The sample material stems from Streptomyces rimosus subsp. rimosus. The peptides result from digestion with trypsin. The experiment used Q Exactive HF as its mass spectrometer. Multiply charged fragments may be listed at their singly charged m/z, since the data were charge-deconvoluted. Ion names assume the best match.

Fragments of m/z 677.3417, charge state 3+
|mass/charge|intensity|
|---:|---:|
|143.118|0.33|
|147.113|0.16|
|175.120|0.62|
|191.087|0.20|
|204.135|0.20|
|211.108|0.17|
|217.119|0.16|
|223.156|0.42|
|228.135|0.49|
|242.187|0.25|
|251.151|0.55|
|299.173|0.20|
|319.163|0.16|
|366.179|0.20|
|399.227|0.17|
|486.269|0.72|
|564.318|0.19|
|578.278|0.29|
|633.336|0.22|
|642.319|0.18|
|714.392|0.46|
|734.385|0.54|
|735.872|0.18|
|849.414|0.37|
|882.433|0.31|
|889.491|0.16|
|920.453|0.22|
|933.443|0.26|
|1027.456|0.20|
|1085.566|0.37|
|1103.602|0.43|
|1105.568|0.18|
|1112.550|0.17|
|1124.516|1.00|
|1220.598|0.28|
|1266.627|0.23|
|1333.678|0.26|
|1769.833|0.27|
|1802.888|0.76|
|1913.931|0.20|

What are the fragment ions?
175.120 -> y1 +R, 486.269 -> y4 +PVD, 633.336 -> y5 +F, 734.385 -> y6 +T, 849.414 -> y7 +D, 920.453 -> y8 +A, 1105.568 -> y9 +K[Carbamidomethyl], 1220.598 -> y10 +D, 1333.678 -> y11 +L, 735.872 -> y12²⁺ +H, 1802.888 -> y15 +AFN, 228.135 -> b2 +VQ, 299.173 -> b3 +A, 1913.931 -> y16-NH3, 211.108 -> b2-NH3, 223.156 -> int HL-CO, 251.151 -> int HL, 366.179 -> int HLD

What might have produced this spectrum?
VQAFNHLDK[Carbamidomethyl]ADTFPVDR - very likely